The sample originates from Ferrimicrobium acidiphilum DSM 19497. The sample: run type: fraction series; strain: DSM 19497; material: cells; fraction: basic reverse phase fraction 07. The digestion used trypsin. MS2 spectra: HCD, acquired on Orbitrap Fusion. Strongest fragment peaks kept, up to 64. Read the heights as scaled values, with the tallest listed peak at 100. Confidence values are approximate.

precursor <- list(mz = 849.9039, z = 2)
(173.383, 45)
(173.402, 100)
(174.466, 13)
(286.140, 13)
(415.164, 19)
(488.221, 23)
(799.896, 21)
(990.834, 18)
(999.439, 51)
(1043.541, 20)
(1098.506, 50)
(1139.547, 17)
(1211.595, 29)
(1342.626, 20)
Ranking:
- GDLAMLVDENLIHGSD, probability 0.90
Formula: C71H115N19O27S
Calculated mass: 1697.7931 Da
Mass error: +0.1 ppm
Matched intensity: 47%
Bonds covered: 6 of 15
Protein's organism: Ferrimicrobium acidiphilum
Neutral mass: 1697.793 Da
Peptide ends: one end was not made by the enzyme
Residues whose order the peaks leave open: G1-L3, D8-I12, H13-D16
Ions assigned: [(415.164, "y4"), (999.439, "y9"), (1098.506, "y10"), (1211.595, "y11"), (1342.626, "y12"), (286.140, "b3"), (488.221, "b5")]